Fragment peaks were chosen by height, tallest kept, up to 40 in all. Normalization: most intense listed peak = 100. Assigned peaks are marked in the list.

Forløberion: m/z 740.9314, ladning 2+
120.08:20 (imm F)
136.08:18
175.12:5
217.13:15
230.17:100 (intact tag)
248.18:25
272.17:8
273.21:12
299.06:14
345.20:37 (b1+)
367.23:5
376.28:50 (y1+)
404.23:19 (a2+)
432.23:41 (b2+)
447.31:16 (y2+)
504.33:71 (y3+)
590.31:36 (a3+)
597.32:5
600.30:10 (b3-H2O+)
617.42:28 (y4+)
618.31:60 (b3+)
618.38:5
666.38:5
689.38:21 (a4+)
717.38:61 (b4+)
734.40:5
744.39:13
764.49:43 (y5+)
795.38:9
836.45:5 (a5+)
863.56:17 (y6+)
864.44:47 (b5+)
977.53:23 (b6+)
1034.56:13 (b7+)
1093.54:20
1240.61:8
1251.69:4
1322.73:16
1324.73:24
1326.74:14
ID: [+229.1629]-DSWVFIGAK[+229.1629] - high, 99%
PTMs: a TMT 6/10/11-plex tag on the N-terminus and a TMT 6/10/11-plex tag on K9; Monoisotopic mass: 1479.8491 Da; Explained intensity: 76%; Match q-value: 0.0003; Protein match: Protein FAM3D (FAM3D, Q96BQ1); Position in protein: 177-185; Order not shown by the fragments: none

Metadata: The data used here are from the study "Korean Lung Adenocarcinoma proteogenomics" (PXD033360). The sample under study is from Homo sapiens. Sample details: material: lung tissue; clinical group: never-smoker lung adenocarcinoma without EGFR or ALK alteration; extract: tryptic peptides, high-pH reversed-phase fraction, global proteome; fraction: 12. Enzyme used for proteolysis: trypsin. How were the spectra acquired? On Q Exactive, using HCD.